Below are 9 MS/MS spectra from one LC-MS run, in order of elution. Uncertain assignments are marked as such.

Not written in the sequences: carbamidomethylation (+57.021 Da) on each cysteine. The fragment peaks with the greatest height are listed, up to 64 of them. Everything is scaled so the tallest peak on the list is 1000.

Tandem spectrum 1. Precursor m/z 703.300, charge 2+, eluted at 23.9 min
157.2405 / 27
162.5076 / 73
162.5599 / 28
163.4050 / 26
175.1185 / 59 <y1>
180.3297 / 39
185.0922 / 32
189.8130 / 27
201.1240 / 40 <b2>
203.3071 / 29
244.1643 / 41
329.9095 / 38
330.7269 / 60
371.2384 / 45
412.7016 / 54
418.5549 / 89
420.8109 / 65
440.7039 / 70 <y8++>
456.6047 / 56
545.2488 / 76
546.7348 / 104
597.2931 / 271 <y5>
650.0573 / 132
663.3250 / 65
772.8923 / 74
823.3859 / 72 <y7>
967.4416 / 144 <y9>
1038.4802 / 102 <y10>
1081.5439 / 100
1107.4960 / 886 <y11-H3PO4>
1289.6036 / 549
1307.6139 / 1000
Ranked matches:
* LSS[Phospho]ASGPEGPMHR (confidence 95%)

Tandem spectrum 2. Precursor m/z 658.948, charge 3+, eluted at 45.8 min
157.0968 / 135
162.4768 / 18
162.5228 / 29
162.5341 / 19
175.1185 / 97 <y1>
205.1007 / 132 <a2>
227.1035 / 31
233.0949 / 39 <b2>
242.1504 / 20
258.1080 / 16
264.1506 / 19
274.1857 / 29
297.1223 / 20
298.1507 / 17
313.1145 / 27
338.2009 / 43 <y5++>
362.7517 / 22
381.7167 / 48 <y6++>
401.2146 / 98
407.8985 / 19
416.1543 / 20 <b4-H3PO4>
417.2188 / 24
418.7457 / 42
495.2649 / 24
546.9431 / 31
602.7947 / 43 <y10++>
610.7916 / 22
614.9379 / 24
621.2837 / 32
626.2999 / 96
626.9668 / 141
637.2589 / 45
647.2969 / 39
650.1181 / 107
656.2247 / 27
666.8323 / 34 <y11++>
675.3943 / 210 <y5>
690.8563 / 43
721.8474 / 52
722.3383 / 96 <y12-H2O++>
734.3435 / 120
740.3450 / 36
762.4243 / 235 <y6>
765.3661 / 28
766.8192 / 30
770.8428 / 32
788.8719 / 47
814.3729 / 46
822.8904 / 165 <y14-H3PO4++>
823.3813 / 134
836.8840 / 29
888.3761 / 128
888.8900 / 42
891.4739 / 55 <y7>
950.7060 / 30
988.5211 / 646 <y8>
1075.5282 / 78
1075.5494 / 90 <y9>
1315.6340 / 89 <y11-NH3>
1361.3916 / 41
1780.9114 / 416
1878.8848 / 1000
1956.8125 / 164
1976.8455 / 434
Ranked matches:
* TMS[Phospho]NEQESPESPFQKR (confidence 99%)

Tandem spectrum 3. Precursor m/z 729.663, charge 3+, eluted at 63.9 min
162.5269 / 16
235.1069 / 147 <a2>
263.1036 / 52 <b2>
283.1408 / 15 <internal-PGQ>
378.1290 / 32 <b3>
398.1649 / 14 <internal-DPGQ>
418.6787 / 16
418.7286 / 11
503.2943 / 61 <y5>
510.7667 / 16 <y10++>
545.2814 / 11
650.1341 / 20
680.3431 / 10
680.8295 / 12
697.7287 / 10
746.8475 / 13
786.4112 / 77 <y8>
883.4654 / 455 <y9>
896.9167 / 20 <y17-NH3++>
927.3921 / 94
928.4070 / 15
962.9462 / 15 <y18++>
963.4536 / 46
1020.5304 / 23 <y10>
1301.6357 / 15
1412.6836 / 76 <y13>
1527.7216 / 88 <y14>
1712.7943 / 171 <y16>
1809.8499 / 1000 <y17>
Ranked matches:
* DFDPGQDTYQHPPADGTGLR (confidence 90%)

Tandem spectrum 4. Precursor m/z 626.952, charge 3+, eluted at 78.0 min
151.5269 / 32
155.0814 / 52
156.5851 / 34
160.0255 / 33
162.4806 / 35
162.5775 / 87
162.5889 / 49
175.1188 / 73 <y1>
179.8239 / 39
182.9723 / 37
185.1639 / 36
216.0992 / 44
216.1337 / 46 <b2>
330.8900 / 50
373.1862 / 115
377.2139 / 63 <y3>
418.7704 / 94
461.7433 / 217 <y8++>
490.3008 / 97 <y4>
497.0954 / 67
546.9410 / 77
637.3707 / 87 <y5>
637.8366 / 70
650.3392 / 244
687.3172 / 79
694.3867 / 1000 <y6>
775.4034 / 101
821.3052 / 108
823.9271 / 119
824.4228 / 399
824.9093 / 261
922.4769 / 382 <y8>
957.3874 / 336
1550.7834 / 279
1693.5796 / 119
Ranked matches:
* SKSQS[Phospho]SGTNPMGFITTR (confidence 25%)
* SKS[Phospho]QSSGTNPMGFITTR (confidence 25%)
* SKSQSS[Phospho]GTNPMGFITTR (confidence 20%)
* SKSQSSGT[Phospho]NPMGFITTR (confidence 10%)
The site of the modification is ambiguous.

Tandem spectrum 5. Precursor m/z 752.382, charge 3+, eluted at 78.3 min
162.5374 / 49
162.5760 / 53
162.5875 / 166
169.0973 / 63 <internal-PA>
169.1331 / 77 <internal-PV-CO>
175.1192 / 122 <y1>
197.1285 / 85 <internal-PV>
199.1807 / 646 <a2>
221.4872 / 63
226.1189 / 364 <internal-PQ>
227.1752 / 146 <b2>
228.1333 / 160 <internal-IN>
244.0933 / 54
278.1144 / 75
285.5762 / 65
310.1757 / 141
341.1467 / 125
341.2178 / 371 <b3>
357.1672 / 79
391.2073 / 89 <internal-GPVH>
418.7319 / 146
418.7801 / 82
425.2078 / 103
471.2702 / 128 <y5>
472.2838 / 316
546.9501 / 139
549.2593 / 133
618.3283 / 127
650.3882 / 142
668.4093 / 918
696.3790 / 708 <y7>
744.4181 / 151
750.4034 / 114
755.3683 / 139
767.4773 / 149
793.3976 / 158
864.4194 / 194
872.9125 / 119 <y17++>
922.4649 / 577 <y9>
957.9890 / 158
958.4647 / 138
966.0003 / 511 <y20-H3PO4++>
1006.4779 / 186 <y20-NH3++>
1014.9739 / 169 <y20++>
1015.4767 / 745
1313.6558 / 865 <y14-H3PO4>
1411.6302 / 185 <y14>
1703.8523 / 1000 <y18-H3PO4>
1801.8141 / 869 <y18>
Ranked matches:
* IINLGPVHPGPAS[Phospho]PEPQPAGAR (confidence 90%)

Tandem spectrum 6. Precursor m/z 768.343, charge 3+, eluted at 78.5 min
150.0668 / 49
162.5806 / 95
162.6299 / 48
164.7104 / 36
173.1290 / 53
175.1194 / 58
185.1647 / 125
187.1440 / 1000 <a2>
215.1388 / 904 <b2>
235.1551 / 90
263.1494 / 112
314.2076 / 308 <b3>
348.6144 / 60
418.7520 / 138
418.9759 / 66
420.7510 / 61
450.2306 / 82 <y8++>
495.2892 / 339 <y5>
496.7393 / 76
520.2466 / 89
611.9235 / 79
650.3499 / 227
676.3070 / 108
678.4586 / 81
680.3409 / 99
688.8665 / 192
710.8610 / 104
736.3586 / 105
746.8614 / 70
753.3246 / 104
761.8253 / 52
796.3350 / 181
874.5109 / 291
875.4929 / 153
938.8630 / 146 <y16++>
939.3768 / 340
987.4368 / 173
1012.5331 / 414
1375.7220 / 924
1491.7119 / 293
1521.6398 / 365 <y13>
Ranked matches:
* TLVLSTS[Phospho]PTS[Phospho]PCKEM[Oxidation]PPGPK (confidence 35%)
* TLVLS[Phospho]TSPTS[Phospho]PCKEM[Oxidation]PPGPK (confidence 20%)
* TLVLSTS[Phospho]PT[Phospho]SPCKEM[Oxidation]PPGPK (confidence 5%)
* TLVLSTSPT[Phospho]S[Phospho]PCKEM[Oxidation]PPGPK (confidence 5%)
The site of the modification is ambiguous.

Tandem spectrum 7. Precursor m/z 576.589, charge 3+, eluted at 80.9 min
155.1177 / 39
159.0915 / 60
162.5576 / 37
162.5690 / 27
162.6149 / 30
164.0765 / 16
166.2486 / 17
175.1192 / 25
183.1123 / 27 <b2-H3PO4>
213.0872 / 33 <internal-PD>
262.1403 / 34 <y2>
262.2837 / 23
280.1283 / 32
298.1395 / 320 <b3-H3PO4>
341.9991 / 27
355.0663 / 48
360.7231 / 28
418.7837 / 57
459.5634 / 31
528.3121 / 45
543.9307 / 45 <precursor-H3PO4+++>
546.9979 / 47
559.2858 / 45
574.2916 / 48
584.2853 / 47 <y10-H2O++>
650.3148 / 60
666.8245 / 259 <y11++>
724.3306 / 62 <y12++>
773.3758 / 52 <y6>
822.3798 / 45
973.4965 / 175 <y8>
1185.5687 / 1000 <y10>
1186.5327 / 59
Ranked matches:
* S[Phospho]LDFPDTVERPEDK (confidence 90%)

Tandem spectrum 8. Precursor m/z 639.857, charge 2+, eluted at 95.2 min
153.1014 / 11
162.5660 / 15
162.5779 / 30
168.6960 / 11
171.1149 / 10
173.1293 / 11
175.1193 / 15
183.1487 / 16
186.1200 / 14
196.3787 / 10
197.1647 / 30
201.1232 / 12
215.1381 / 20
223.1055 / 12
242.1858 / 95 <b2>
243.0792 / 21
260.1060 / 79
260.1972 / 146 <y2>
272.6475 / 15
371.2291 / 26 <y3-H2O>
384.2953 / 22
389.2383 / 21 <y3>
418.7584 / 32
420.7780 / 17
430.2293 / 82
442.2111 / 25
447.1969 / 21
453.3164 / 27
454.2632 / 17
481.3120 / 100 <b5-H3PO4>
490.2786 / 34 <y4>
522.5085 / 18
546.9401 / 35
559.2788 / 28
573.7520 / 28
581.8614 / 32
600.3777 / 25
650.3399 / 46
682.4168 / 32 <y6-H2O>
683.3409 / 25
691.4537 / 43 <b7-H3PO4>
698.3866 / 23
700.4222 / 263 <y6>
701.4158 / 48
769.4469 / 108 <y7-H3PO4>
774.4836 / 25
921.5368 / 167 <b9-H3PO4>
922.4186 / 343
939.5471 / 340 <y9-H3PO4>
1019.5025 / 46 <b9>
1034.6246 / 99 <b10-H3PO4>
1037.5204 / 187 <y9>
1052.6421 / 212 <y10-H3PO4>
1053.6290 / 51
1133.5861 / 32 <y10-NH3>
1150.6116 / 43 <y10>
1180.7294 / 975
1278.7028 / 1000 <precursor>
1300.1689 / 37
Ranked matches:
* KLGLS[Phospho]PLTELK (confidence 99%)

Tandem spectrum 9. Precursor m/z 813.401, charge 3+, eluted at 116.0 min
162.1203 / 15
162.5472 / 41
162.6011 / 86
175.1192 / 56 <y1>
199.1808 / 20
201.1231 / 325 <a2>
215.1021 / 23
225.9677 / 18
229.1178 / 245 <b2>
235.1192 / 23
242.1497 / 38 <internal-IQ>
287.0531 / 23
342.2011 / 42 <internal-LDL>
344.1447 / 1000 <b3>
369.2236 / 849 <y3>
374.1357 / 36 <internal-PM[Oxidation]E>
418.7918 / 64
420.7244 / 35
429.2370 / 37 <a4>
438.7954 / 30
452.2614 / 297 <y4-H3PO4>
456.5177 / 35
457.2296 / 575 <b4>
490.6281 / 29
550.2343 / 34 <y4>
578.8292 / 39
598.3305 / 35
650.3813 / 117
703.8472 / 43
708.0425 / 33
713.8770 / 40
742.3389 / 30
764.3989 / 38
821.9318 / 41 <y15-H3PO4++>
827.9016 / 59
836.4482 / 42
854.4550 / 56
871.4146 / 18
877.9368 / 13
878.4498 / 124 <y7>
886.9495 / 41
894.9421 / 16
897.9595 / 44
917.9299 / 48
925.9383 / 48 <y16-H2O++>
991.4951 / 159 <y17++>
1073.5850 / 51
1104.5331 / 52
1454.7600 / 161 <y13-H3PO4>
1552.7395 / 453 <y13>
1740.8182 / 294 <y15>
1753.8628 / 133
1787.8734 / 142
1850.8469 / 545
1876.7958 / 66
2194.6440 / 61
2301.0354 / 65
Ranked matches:
* DLDLIQSTPM[Oxidation]ESTLSLKT[Phospho]PPR (confidence 90%)

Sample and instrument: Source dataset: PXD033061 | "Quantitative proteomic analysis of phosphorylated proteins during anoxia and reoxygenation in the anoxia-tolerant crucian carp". In terms of species, the sample is from Carassius carassius. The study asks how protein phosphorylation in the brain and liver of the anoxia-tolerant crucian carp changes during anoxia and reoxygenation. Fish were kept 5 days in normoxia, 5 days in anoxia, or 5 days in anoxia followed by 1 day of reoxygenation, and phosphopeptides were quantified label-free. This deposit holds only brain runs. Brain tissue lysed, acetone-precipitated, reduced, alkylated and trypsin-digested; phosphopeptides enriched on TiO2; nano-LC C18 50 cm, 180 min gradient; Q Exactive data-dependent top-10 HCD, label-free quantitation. Experimental condition: material: brain; extract: phosphopeptides (TiO2 enrichment). The proteins underwent trypsin digestion. Spectra from Q Exactive.